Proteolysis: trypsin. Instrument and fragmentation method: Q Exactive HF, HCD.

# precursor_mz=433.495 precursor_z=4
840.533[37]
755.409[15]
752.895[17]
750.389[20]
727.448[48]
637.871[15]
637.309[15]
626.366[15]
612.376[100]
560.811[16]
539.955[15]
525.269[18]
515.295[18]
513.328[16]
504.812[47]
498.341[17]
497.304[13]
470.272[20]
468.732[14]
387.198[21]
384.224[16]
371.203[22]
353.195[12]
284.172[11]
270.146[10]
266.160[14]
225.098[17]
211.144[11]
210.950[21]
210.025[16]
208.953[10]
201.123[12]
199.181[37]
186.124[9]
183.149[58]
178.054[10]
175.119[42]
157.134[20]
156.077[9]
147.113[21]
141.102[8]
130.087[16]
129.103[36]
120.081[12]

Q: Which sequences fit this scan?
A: ILDDLRHLEGVVSHK - 0.99

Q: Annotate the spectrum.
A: 199.181 = a2 | 129.103 = y1-18 | 371.203 = y3 | 147.113 = y1 | 470.272 = y4 | 752.895 = y13^2 | 130.087 = y1-17 | 637.871 = y11^2 | 626.366 = y6 | 755.409 = y7 | 539.955 = y14^3 | 266.160 = y2-18 | 353.195 = y3-18 | 284.172 = y2